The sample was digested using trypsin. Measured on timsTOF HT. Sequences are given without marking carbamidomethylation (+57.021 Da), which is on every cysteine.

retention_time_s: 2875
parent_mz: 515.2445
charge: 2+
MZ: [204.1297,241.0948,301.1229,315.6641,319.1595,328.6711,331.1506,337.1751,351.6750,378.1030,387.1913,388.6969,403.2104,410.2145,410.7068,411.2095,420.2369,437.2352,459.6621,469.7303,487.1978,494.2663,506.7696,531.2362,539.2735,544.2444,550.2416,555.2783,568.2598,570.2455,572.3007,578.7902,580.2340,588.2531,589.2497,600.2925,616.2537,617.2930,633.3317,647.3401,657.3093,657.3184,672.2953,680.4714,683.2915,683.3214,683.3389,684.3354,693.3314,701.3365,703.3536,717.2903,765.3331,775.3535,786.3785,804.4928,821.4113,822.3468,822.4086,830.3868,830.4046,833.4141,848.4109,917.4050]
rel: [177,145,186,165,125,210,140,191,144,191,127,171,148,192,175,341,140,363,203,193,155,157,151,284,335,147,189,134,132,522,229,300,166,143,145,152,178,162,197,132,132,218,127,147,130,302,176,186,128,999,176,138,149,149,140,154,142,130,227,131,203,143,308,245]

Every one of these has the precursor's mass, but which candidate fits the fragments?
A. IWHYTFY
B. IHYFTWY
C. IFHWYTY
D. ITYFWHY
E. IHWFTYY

A.

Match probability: 85%
Peaks accounted for: 437.2352 [b3], 572.3007 [a4], 600.2925 [b4], 683.3214 [b5-18], 701.3365 [b5], 830.4046 [b6-18], 848.4109 [b6]